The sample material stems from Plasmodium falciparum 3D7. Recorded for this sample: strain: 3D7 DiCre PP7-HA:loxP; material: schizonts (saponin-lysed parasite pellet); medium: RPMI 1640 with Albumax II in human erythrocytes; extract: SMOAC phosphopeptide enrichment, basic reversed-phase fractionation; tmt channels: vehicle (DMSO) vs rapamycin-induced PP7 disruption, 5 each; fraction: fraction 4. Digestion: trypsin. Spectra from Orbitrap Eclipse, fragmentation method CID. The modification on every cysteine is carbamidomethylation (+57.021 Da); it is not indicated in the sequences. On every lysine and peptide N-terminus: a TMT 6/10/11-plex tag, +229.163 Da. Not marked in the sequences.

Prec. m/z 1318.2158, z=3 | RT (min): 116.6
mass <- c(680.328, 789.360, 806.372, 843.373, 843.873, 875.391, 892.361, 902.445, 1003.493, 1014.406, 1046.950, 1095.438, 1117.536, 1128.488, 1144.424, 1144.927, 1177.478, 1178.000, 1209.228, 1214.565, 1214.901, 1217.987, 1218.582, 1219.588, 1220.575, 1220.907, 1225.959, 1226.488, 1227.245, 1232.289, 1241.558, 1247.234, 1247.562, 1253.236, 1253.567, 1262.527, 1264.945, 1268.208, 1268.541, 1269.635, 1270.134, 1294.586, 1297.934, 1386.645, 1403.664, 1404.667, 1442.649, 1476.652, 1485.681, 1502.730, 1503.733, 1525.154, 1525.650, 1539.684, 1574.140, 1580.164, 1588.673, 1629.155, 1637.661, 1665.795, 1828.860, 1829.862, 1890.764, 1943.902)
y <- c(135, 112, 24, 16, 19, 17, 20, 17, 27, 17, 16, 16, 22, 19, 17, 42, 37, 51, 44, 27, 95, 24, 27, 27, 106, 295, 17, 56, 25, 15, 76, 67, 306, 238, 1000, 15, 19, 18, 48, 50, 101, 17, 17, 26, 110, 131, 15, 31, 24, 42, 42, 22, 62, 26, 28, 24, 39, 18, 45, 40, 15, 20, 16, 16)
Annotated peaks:
mz,ion
680.328,b4
789.360,y7
806.372,b6-H3PO4
892.361,b12-H3PO4(2+)
902.445,y8
1003.493,y9
1095.438,b15-H3PO4(2+)
1117.536,y10
1144.424,b15(2+)
1144.927,b15(2+) isotope
1218.582,y11
1219.588,y11 isotope
1225.959,b16(2+)
1386.645,y13-NH3
1403.664,y13
1404.667,y13 isotope
1502.730,y14
1503.733,y14 isotope
1525.154,y24(2+)
1525.650,y24(2+) isotope
1574.140,b23-NH3(2+)
1665.795,y15
1828.860,y16
1829.862,y16 isotope
Shortlist:
* GFMDGS[Phospho]S[Phospho]KGS[Phospho]NDENYYVGQTNTIGNTNNNR [strong]
Mass error: +1.0 ppm
Share of listed intensity explained: 25%
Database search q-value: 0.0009
Source protein: AP2/ERF domain-containing protein PFD0985w (PFD0985w, Q8I1N6)
Observed mass: 3951.626 Da
Residues the ladder does not order: G1-D4, G5-S6, S7-N14, G18-Q19, G24-R30